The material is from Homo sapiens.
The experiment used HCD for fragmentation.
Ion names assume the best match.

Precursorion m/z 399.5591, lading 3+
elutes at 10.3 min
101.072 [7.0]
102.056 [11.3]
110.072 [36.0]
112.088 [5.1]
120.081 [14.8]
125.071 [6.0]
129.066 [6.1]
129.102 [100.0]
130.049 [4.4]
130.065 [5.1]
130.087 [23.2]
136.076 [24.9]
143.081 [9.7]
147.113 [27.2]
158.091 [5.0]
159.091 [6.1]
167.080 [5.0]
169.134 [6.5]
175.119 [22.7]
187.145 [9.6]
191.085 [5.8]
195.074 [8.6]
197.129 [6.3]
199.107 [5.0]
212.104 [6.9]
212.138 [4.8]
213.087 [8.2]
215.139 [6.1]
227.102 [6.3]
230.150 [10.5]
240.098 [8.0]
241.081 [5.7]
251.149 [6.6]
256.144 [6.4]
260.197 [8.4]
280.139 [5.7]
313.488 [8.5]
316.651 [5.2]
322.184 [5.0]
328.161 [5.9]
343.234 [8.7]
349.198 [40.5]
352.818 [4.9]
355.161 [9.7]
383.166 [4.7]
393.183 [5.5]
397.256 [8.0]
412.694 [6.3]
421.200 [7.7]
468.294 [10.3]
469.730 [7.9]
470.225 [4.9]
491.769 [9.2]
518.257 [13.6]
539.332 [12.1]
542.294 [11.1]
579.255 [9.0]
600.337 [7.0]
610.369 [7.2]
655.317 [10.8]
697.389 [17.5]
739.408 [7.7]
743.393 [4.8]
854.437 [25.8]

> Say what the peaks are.
imm E = 102.056, imm H = 110.072, y1-H2O = 129.102, y1-NH3 = 130.087, y1 = 147.113, a2 = 187.145, b2-H2O = 197.129, b2 = 215.139, y2 = 260.197, internal AAH = 280.139, b3 = 343.234, y3 = 397.256, y4 = 468.294, y9²⁺ = 491.769, y5 = 539.332, y10²⁺ = 542.294, y6 = 610.369, y7 = 739.408, y8 = 854.437

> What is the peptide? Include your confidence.
LTKDEAAAHLK
Conf.: 99%

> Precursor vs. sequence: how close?
Against the calculated m/z of 399.5593, the error is -0.5 ppm.

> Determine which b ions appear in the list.
b2 and b3.

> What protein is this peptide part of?
IQ motif and ubiquitin-like domain-containing protein (IQUB, Q8NA54), residues 715 to 725.

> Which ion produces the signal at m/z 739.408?
Peak m/z 739.408 -> y7: the last 7 residues (EAAAHLK), charge 1+.